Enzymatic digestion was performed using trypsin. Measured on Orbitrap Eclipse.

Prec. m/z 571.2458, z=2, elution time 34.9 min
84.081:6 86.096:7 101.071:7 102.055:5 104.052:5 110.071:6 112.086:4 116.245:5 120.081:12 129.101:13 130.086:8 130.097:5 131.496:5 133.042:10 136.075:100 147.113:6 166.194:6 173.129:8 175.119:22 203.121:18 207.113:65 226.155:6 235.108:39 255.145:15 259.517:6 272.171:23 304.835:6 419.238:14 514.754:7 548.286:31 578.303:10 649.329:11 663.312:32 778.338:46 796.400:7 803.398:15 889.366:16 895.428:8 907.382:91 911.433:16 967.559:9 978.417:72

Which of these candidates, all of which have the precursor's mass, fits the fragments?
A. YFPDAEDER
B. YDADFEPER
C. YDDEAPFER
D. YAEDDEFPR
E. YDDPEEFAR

Candidate D: YAEDDEFPR.

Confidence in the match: high, 99%
What each peak is: 136.075 Imm-Y, 907.382 y7, 978.417 y8, 207.113 a2, 778.338 y6, 235.108 b2, 663.312 y5, 548.286 y4, 272.171 y2, 175.119 y1, 889.366 y7-18, 255.145 y2-17, 419.238 y3, 120.081 Imm-F, 102.055 Imm-E, 112.086 Imm-R-17